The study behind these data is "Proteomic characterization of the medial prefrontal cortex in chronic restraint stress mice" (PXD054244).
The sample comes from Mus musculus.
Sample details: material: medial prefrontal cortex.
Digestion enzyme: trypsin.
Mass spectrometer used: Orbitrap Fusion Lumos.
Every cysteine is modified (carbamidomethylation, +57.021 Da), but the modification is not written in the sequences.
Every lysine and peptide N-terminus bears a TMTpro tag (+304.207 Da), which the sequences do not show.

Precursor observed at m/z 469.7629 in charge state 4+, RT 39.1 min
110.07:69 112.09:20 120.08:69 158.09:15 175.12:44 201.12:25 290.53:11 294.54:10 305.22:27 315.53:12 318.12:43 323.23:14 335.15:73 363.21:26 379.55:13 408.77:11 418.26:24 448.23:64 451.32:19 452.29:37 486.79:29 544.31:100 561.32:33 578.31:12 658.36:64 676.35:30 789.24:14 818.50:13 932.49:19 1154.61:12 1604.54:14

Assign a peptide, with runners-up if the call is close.
FLNRHDLDLICR
Est. probability: 99%
Other possibilities: nothing close

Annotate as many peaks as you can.
| m/z | ion |
|---|---|
| 544.31 | b6^2 |
| 335.15 | y2 |
| 110.07 | imm H |
| 120.08 | imm F |
| 658.36 | b8^2 |
| 448.23 | y3 |
| 175.12 | y1 |
| 318.12 | y2-NH3 |
| 452.29 | b1 |
| 561.32 | y4 |
| 676.35 | y5 |
| 486.79 | b5^2 |
| 363.21 | b6^3 |
| 418.26 | b4^2 |
| 112.09 | imm R-NH3 |
| 158.09 | y1-NH3 |
| 818.50 | b4-NH3 |